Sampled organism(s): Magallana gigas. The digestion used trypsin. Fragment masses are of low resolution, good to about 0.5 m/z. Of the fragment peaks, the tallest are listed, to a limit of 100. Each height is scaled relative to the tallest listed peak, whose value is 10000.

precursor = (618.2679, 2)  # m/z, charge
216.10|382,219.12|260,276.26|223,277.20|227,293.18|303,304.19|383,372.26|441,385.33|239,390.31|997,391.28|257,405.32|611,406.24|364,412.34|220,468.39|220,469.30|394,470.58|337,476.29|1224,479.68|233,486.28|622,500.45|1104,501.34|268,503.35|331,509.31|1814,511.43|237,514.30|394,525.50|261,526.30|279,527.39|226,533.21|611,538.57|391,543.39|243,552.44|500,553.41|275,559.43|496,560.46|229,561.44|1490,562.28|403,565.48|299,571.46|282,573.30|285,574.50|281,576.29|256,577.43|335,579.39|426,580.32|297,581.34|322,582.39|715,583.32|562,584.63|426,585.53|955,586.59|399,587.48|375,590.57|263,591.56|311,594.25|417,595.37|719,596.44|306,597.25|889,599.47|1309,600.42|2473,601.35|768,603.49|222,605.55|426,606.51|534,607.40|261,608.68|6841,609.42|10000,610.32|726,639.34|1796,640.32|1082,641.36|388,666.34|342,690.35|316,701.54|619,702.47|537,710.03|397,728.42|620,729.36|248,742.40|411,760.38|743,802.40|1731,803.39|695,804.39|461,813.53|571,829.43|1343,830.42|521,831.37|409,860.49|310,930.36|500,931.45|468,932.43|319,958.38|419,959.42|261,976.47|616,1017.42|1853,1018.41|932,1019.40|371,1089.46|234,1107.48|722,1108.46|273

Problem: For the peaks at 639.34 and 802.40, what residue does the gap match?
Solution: Observed 163.06, residue mass 163.06, matched to tyrosine (Y).

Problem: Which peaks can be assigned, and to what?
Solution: 304.19: y2 +ER; 405.32: y3 +T; 476.29: y4 +A; 639.34: y5 +Y; 802.40: y6 +Y; 930.36: y7 +Q; 1017.42: y8 +S; 509.31: y8^2; 219.12: b2 +SM; 597.25: b5 +SQY; 760.38: b6 +Y; 500.45: y8-H2O^2; 742.40: b6-H2O; 609.42: parent-H2O^2; 1018.41: y8 isotope

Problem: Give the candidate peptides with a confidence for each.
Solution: SMSQYYATER (0.90)

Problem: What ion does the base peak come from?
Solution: The peak at m/z 609.42 comes from parent-H2O^2, that is, the whole peptide after loss of water.

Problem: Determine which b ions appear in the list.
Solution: b2, b5 and b6.